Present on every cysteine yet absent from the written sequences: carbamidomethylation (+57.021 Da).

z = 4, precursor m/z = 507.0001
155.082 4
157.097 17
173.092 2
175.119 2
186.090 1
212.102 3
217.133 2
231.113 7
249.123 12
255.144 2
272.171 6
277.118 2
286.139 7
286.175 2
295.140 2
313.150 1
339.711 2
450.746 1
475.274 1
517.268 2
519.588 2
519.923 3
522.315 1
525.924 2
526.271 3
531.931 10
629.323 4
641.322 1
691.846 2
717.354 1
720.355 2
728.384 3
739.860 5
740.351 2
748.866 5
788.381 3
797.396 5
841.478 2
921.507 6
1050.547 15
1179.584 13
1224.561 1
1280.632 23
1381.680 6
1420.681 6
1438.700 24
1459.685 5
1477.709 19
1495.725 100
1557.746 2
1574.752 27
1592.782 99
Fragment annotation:
155.082 internal PG
157.097 b2
175.119 y1
212.102 internal PGG
249.123 internal EF-CO
255.144 y2-NH3
272.171 y2
277.118 internal EF
286.139 b3
313.150 internal PGGT
339.711 y5^2+
522.315 y4
788.381 y14-NH3^2+
921.507 y7
1050.547 y8
1179.584 y9
1280.632 y10
1381.680 y11
1420.681 y12-H2O
1438.700 y12
1477.709 y13-H2O
1495.725 y13
1574.752 y14-H2O
1592.782 y14
Best hit: GVEFPGGTTEENERLHPR
Est. probability: 99%
Modifications: none; Formula: C86H133N27O30; Calculated mass: 2023.9712 Da; Mass error: +0.1 ppm; Backbone bonds with an ion: 14 of 17; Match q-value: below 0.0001; Source protein: Pyrimidine-specific carbamoyl phosphate synthase-aspartate carbamoyl transferase (SMACR_00930, A0A8S8ZWV7); Order not fixed by the main ion series: G1-V2, N12-E13, L15-H16

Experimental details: The sample derives from Sordaria macrospora. The sample: strain: R19027 (wild type); genotype: wild type; genome: PRJNA391581; material: mycelium; time: 7 days; medium: BMM liquid medium; method: trypsin digestion, pH 8. Peptides were produced with trypsin as the protease.